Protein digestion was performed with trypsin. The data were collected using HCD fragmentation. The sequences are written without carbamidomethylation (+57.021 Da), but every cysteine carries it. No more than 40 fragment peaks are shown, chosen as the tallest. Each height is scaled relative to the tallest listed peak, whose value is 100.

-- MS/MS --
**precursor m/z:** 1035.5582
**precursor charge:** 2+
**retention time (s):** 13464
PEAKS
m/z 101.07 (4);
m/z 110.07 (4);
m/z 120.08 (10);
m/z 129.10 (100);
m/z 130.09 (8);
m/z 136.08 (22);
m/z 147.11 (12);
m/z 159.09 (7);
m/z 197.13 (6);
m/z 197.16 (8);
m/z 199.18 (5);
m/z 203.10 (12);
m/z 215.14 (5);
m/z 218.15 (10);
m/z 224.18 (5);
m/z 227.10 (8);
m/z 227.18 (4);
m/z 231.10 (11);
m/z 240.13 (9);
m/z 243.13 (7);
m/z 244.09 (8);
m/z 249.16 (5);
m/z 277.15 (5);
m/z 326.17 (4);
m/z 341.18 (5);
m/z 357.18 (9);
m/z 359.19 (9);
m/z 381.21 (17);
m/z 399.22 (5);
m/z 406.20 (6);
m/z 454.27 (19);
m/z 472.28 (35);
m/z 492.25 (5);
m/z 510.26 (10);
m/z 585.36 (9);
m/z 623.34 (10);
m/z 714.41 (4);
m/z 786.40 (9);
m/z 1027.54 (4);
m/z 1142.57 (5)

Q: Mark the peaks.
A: 147.11 [y1 +K], 218.15 [y2 +A], 381.21 [y3 +Y], 510.26 [y4 +E], 623.34 [y5 +L], 786.40 [y6 +Y], 1027.54 [y8 +QL], 1142.57 [y9 +D], 231.10 [b2 +TE], 359.19 [b3 +K], 472.28 [b4 +L], 585.36 [b5 +L], 714.41 [b6 +E], 129.10 [y1-H2O], 130.09 [y1-NH3], 492.25 [y4-H2O], 341.18 [b3-H2O], 454.27 [b4-H2O], 203.10 [a2], 197.13 [internal-TI-H2O], 199.18 [internal-LL-CO], 215.14 [internal-TI], 227.18 [internal-LL], 243.13 [internal-LE], 244.09 [internal-DQ], 249.16 [internal-LY-CO], 277.15 [internal-LY], 357.18 [internal-IDQ], 406.20 [internal-YLE], 101.07 [Imm-Q], 136.08 [Imm-Y]

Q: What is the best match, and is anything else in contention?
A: {"TEKLLETIDQLYLEYAK": "99%"}

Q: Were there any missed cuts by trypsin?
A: After K3; 1 in total.

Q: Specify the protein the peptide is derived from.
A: Alpha-actinin-1 (ACTN1, P12814), residues 500 to 516.

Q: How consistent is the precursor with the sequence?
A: m/z (calc) = 1035.5539; error = +4.2 ppm.

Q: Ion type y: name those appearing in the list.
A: y1, y2, y3, y4, y5, y6, y8 and y9.